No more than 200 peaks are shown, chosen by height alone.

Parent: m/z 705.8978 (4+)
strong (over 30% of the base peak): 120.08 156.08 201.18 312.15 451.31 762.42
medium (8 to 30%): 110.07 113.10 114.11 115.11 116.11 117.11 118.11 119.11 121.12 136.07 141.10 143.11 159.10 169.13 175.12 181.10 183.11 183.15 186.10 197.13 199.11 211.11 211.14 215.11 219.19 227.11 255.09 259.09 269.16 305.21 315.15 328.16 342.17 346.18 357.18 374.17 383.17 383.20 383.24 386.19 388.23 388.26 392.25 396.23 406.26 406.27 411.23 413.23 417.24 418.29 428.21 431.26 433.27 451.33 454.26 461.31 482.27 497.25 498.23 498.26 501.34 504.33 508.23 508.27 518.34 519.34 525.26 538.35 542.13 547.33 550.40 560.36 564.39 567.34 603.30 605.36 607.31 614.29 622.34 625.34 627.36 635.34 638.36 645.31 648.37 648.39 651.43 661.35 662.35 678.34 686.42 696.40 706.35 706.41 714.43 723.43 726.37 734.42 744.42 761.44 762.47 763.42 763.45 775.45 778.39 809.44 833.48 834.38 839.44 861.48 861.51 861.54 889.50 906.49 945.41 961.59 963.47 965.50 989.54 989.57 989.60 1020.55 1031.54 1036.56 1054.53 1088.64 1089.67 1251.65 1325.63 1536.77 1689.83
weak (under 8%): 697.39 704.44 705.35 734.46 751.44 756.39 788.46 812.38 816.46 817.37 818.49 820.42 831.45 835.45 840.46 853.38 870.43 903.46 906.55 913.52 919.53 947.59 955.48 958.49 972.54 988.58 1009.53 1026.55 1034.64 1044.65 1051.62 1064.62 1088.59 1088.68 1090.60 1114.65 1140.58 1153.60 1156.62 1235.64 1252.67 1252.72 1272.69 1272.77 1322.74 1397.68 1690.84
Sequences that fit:
#1 [iTRAQ8plex]-TLENVQVPVDVAPTFPIANEILH (0.99)
Mods: an iTRAQ 8-plex tag on the N-terminus | Chemical formula: C122[13C]7H206N31[15N]O38 | Precursor mass error: +8.7 ppm | Backbone bonds with an ion: 14 of 22 | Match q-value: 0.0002 | Protein: Nudix hydrolase 3 (Ahy_B04g068966, A0A444ZBA7) | Protein's organism: Arachis hypogaea | Neutral mass: 2819.562 Da
Peaks accounted for:
110.07	immonium H
113.10	reporter
114.11	reporter
115.11	reporter
116.11	reporter
117.11	reporter
118.11	reporter
119.11	reporter
121.12	reporter
156.08	y1
269.16	y2
406.26	b1
501.34	b2-18
519.34	b2
607.31	y5-18
625.34	y5
648.39	b3
678.34	y6-18
744.42	b4-18
762.42	b4
763.42	b4 M+1
809.44	y7
861.48	b5
906.49	y8
972.54	b6-17
989.57	b6
1036.56	y9-17
1088.64	b7
1251.65	y11
1536.77	y14

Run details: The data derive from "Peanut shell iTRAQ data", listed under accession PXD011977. Species: Arachis hypogaea. Enzyme: trypsin. For these measurements the instrument was TripleTOF 5600.